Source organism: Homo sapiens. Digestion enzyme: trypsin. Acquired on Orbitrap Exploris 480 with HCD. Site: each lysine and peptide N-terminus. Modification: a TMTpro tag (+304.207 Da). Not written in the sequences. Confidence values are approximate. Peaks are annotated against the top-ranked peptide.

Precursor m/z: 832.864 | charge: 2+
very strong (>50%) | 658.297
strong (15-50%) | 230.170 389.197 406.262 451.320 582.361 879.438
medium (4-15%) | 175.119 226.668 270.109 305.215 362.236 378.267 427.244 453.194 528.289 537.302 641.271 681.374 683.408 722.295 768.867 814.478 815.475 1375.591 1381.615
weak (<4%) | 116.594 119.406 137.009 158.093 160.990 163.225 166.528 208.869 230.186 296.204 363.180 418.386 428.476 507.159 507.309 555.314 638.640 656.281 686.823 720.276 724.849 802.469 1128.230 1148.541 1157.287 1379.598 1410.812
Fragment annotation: 175.119 y1 +R; 453.194 y3 +M(ox)M; 722.295 y6 +PGD; 406.262 b1 +T; 507.309 b2 +T; 681.374 b4 +SS; 158.093 y1-NH3; 389.197 y3-CH4SO; 658.297 y6-CH4SO; 879.438 b6-CH4SO; 1148.541 b9-CH4SO; 378.267 a1; 305.215 intact tag
Putative IDs:
1. TTSSM(ox)DPGDM(ox)MR | 50%
2. TTSSM(ox)DPGDMM(ox)R | 45%
Localization is not certain.
Protein's organism: Homo sapiens
Neutral mass: 1663.713 Da